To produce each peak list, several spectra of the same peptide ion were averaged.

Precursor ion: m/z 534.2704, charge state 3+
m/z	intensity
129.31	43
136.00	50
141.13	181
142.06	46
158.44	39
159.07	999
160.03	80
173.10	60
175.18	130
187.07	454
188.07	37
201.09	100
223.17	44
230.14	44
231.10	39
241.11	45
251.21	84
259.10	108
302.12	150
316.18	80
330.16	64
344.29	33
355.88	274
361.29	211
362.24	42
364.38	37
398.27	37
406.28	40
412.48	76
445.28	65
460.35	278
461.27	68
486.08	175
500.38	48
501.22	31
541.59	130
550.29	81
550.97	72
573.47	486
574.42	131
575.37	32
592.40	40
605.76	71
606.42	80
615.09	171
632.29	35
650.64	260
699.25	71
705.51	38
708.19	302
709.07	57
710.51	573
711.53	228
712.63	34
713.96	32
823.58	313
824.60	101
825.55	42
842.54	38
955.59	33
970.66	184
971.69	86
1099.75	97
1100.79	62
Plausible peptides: {"DADAEEFLHLVSVR": "very high"}
PTMs: none | Matched intensity: 75% | Bonds covered: 11 of 13
Interpreted peaks: 159.07 = a2; 175.18 = y1; 187.07 = b2; 302.12 = b3; 344.29 = y3-NH3; 355.88 = y6^2+; 361.29 = y3; 362.24 = y3 iso1; 412.48 = y7^2+; 460.35 = y4; 461.27 = y4 iso1; 486.08 = y8^2+; 541.59 = y9-H2O^2+; 550.29 = y9^2+; 573.47 = y5; 574.42 = y5 iso1; 615.09 = y10^2+; 650.64 = y11^2+; 708.19 = y12^2+; 710.51 = y6; 711.53 = y6 iso1; 713.96 = b13^2+; 823.58 = y7; 824.60 = y7 iso1; 970.66 = y8; 971.69 = y8 iso1; 1099.75 = y9; 1100.79 = y9 iso1

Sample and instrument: The biological source of the sample is Zea mays. The method of fragmentation was HCD. The fragment scans are low resolution (about ±0.5 m/z).